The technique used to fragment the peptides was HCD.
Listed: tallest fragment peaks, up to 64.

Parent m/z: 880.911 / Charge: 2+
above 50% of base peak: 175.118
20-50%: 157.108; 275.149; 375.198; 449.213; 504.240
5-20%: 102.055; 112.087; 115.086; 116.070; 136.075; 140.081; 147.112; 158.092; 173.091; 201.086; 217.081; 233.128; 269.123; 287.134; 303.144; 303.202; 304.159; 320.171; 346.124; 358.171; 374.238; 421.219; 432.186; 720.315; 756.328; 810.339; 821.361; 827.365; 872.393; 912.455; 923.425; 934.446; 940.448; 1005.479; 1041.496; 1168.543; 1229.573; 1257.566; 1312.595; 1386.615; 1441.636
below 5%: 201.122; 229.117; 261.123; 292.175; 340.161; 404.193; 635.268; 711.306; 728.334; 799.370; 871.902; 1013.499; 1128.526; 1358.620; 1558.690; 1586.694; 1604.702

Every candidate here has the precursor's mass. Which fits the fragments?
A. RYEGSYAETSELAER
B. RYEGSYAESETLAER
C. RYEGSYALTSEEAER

C

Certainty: 0.99
Annotation: imm(E) at 102.055, imm(R-NH3) at 112.087, imm(Y) at 136.075, y1-H2O at 157.108, y1-NH3 at 158.092, EA-CO internal at 173.091, y1 at 175.118, EA internal at 201.086, SE internal at 217.081, y2-NH3 at 287.134, a2 at 292.175, b2-NH3 at 303.144, y2 at 304.159, b2 at 320.171, SEE internal at 346.124, y3-NH3 at 358.171, y3 at 375.198, a3 at 421.219, b3-NH3 at 432.186, b3 at 449.213, y4 at 504.240, y6 at 720.315, a6 at 728.334, b6 at 756.328, a7 at 799.370, b7-NH3 at 810.339, y7 at 821.361, b7 at 827.365, parent-H2O++ at 871.902, parent-NH3++ at 872.393, a8 at 912.455, b8-NH3 at 923.425, y8 at 934.446, b8 at 940.448, y9 at 1005.479, a9 at 1013.499, b9 at 1041.496, b10 at 1128.526, y10 at 1168.543, a11 at 1229.573, b11 at 1257.566, y12 at 1312.595, a12 at 1358.620, b12 at 1386.615, y13 at 1441.636, a14 at 1558.690, b14 at 1586.694, y14 at 1604.702